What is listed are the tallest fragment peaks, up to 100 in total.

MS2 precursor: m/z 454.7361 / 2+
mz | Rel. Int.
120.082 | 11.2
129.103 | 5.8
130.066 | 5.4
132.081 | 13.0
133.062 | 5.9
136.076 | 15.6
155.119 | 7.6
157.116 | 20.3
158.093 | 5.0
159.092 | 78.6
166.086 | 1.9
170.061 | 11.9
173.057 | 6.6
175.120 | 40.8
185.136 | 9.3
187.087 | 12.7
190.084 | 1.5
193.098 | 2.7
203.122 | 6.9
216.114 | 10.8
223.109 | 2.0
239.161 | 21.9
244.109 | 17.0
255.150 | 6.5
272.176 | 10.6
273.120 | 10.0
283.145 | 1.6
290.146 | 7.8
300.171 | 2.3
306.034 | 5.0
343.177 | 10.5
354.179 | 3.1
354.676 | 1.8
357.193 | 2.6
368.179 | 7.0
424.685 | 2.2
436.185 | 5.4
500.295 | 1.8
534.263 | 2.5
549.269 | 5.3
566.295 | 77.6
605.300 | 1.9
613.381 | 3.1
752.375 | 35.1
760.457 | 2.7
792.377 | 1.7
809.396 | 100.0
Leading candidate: VGWLYDR
Confidence in the match: very strong, 99%
Elemental formula: C43H61N11O11
Calculated monoisotopic mass: 907.4552 Da
Error: +2.7 ppm
Share of listed intensity explained: 72%
Cleavages seen: 5 of 6
Neutral mass: 907.458 Da
Order taken from the database: L4-Y5
Fragment ions: 129.103 = a2, 136.076 = Imm-Y, 158.093 = y1-NH3, 159.092 = Imm-W, 175.120 = y1, 216.114 = GW-CO internal, 244.109 = GW internal, 272.176 = WL-CO internal, 273.120 = y2-NH3, 290.146 = y2, 300.171 = WL internal, 343.177 = b3, 357.193 = GWL internal, 368.179 = y5-NH3²⁺, 436.185 = y3-NH3, 549.269 = y4-NH3, 566.295 = y4, 752.375 = y5, 792.377 = y6-NH3, 809.396 = y6

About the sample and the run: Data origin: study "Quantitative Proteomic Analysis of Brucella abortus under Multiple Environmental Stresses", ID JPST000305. The origin of the sample is Brucella abortus. Cleavage enzyme: trypsin. The instrument in this experiment was Q Exactive.